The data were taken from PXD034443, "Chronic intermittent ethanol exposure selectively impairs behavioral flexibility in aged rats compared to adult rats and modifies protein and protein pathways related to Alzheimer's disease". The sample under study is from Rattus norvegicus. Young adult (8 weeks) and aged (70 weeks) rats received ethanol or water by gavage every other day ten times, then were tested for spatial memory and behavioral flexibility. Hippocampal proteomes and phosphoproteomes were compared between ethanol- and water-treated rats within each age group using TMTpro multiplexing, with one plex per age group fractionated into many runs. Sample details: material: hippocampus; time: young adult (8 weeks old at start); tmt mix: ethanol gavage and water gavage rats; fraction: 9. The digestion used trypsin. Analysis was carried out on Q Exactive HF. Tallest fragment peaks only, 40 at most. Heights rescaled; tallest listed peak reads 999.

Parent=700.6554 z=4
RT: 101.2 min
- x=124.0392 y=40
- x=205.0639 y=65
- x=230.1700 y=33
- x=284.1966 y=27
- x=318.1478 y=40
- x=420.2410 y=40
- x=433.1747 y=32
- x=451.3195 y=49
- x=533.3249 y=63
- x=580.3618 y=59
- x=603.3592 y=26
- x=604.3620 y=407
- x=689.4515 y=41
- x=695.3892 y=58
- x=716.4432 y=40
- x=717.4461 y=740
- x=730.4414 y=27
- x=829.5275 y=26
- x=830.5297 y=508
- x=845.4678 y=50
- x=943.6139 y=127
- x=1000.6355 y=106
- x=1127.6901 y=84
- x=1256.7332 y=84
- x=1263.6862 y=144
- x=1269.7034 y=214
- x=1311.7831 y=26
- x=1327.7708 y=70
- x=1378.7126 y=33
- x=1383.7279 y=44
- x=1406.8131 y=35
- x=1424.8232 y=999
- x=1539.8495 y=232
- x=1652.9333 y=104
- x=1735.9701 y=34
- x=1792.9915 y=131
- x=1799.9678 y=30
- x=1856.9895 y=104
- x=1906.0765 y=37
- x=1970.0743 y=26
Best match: (tmtpro)-DLAILLGM(ox)LDPAEK(tmtpro)DEK(tmtpro)
Estimated probability: 99%
Precursor mass error: +0.1 ppm
Explained intensity: 88%
Residues the ladder does not order: none
Fragment assignments: 205.0639 -> int. GM(ox); 284.1966 -> int. LLG; 318.1478 -> int. LGM(ox); 420.2410 -> b_1; 433.1747 -> int. GM(ox)LD; 451.3195 -> y_1; 533.3249 -> b_2; 580.3618 -> y_2; 604.3620 -> b_3; 689.4515 -> a_4; 695.3892 -> y_3; 717.4461 -> b_4; 730.4414 -> int. PAEK(tmtpro); 830.5297 -> b_5; 845.4678 -> int. PAEK(tmtpro)D; 943.6139 -> b_6; 1000.6355 -> b_7; 1127.6901 -> y_4; 1256.7332 -> y_5; 1311.7831 -> b_10-CH4SO; 1327.7708 -> y_6; 1406.8131 -> y_7-H2O; 1424.8232 -> y_7; 1539.8495 -> y_8; 1652.9333 -> y_9; 1735.9701 -> y_10-CH4SO; 1792.9915 -> y_11-CH4SO; 1799.9678 -> y_10; 1856.9895 -> y_11; 1906.0765 -> y_12-CH4SO; 1970.0743 -> y_12